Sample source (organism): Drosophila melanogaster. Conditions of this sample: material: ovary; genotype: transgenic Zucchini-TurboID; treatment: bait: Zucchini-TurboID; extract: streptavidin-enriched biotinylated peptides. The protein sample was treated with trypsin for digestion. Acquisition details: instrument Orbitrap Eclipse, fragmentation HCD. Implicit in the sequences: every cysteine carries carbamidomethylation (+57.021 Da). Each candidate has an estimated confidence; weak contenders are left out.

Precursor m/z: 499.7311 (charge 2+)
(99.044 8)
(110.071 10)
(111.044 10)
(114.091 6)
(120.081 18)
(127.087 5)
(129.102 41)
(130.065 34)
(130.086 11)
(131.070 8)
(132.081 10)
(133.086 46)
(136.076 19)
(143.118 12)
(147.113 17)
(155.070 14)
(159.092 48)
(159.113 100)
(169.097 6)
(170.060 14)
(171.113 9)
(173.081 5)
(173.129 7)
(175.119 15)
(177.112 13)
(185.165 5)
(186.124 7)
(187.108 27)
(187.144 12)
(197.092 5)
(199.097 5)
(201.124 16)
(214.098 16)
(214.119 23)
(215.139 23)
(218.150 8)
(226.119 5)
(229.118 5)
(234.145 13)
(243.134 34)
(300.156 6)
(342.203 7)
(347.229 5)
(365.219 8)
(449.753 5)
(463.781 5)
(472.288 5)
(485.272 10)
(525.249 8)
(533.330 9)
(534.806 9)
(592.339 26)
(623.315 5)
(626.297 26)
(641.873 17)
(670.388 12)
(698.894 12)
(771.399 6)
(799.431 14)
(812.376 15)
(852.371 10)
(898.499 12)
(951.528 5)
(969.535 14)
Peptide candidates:
* WWTCFAK, probability 99%
Monoisotopic mass: 997.4480 Da
Precursor error: -0.4 ppm
Matched intensity: 23%
Cleavages seen: 6 of 6
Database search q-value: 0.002
Observed mass: 997.448 Da
Order not shown by the fragments: none
Fragment matches: {"120.081": "Imm-F", "129.102": "y1-H2O", "130.086": "y1-NH3", "147.113": "y1", "159.092": "Imm-W", "201.124": "y2-NH3", "218.150": "y2", "365.219": "y3", "525.249": "y4", "626.297": "y5", "812.376": "y6"}